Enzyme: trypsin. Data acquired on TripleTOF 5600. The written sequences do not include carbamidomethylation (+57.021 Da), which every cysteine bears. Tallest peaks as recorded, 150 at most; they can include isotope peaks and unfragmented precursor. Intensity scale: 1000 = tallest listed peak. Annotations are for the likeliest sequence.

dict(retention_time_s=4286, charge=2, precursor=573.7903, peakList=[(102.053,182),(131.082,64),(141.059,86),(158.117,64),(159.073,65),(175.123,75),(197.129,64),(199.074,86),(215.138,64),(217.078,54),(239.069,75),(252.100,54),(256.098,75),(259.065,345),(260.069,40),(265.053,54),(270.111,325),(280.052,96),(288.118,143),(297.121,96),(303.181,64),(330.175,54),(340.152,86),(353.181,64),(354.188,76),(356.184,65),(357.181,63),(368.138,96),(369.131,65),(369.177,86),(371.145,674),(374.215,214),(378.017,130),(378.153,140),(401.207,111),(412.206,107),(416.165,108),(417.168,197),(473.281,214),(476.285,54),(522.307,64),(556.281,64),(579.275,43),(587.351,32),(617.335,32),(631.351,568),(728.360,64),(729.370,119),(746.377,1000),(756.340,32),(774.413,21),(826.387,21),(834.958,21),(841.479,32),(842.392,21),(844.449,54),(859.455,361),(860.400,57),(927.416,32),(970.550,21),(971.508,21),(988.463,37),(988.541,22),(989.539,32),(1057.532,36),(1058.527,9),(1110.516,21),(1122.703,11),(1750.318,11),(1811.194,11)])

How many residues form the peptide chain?
11 residues in total.

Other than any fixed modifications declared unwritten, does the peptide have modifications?
The answer is no.

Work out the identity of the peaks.
y7 (746.38); y6 (631.35); y8 (859.46); b3-H2O (270.11); y3 (374.22); y4 (473.28); b3 (288.12); b4 (401.21); a2 (131.08); y2 (303.18); y7-H2O (728.36); y10-H2O (1057.53); b9-H2O (826.39); y10-H2O 13C (1058.53)

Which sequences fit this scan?
ASEIDGTVAQR - firm, 99%

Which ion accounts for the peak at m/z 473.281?
Peak at m/z 473.281, assigned y4: the last 4 residues (VAQR), charge 1+.

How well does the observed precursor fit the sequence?
Theoretical m/z 573.7911; mass error -1.4 ppm.